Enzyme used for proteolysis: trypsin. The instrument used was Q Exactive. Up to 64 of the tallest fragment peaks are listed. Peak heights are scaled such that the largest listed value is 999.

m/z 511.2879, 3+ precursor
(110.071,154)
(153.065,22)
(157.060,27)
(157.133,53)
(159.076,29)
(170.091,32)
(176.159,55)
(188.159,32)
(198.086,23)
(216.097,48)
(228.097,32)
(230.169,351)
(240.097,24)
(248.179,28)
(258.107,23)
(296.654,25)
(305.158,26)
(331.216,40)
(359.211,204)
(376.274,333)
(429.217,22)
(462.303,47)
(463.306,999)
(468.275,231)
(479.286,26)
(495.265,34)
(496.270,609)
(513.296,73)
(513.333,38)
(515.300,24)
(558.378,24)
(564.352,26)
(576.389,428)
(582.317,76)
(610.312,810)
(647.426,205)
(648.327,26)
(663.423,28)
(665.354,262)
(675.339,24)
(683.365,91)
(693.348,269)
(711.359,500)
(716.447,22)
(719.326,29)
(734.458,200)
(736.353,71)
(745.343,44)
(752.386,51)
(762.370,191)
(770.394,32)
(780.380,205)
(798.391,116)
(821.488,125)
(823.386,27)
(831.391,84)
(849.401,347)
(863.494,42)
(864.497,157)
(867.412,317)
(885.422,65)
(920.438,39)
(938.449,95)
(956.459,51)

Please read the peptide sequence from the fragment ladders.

The uncharged mass of the precursor at m/z 511.2879 (3+) is 1530.842 Da.

y series from the C-terminal end, starting value H2O + H+ (19.018):
y1 376.274: +357.256 = K(+229.16)
y2 463.306: +87.032 = S
y3 576.389: +113.083 = L/I
y4 647.426: +71.037 = A
y5 734.458: +87.032 = S
y6 821.488: +87.030 = S
From the final y ion to the full peptide (MH+): 710.36 = an unread stretch

We read the b series from the N-terminus, starting from a proton (1.007):
b1 359.211: +358.204 = E with the terminal +229.16
b2 496.270: +137.059 = H
b3 610.312: +114.042 = N
b4 711.359: +101.047 = T
b5 798.391: +87.032 = S
b6 885.422: +87.031 = S
b7 956.459: +71.037 = A
Last b ion to MH+ minus water: 557.38 = an unread stretch

Match = (+229.16)-EHNTSSALSK(+229.16), mass (calc.) = 1530.841 Da. Telling L from I takes more than these masses.

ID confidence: firm, 99%
Fragment annotation:
imm(H): 110.071
int SA: 159.076
int NT-H2O: 198.086
int NT: 216.097
tag ion: 230.169
b3-H2O^2+: 296.654
a1: 331.216
b1: 359.211
y1: 376.274
y2: 463.306
a2: 468.275
b2: 496.270
y3-H2O: 558.378
y3: 576.389
a3: 582.317
b3: 610.312
y4: 647.426
a4: 683.365
b4-H2O: 693.348
b4: 711.359
y5-H2O: 716.447
y5: 734.458
a5: 770.394
b5-H2O: 780.380
b5: 798.391
y6: 821.488
b6-H2O: 867.412
b6: 885.422
b7-H2O: 938.449
b7: 956.459